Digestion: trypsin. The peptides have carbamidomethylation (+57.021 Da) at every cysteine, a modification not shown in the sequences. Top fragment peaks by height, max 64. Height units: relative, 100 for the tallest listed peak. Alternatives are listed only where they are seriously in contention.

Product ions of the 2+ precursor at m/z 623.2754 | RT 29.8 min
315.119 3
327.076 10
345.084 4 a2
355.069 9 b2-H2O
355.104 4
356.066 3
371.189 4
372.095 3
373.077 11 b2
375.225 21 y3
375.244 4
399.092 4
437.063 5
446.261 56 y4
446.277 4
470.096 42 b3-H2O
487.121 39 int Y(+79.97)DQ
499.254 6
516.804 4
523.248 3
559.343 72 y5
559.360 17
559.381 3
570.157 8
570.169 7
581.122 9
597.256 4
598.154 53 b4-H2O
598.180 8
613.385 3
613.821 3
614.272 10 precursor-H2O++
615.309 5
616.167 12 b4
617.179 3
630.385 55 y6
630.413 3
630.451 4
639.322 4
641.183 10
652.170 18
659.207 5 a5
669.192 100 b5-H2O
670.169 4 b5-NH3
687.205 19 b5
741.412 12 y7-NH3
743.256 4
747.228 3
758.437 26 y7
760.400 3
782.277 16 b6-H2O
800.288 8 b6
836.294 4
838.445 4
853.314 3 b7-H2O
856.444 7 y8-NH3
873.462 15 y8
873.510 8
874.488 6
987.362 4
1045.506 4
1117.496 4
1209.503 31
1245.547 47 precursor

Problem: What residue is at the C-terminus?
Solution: Lysine, written K.

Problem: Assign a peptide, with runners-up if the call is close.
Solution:
* EY(+79.97)DQALADLK (secure)

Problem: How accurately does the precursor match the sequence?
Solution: The m/z should be 623.2736 in theory, so the error is +2.9 ppm.

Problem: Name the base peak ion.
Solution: Peak m/z 669.192 -> b5-H2O: the first 5 residues (EYDQA), charge 1+ after loss of water.

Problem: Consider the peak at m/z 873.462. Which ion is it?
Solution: m/z 873.462: y8, the last 8 residues (DQALADLK), charge 1+.

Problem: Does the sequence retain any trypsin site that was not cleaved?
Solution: Count: 0.